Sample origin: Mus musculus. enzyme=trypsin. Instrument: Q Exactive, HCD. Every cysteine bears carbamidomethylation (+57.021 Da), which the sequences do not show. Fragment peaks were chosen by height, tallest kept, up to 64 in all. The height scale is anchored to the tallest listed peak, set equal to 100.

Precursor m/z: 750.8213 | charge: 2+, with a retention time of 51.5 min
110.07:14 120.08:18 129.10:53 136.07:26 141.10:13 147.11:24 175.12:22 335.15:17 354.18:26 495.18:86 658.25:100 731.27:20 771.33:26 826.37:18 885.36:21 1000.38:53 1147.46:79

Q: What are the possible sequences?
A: (pyro)-QK(gg)FDNLYCCR (prob. 0.99)

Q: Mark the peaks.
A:
120.08  immonium F
136.07  immonium Y
175.12  y1
335.15  y2
354.18  b2
495.18  y3
658.25  y4
771.33  y5
826.37  b6-NH3
885.36  y6
1000.38  y7
1147.46  y8

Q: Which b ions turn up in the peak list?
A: b2.

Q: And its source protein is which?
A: Putative adenosylhomocysteinase 3 (Ahcyl2, Q68FL4), residues 368 to 377; the same sequence is also encoded elsewhere (other genes: 1).

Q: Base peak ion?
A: The peak at m/z 658.25 comes from y4, that is, the last 4 residues (YCCR), charge 1+.

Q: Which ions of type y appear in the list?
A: y1, y2, y3, y4, y5, y6, y7 and y8.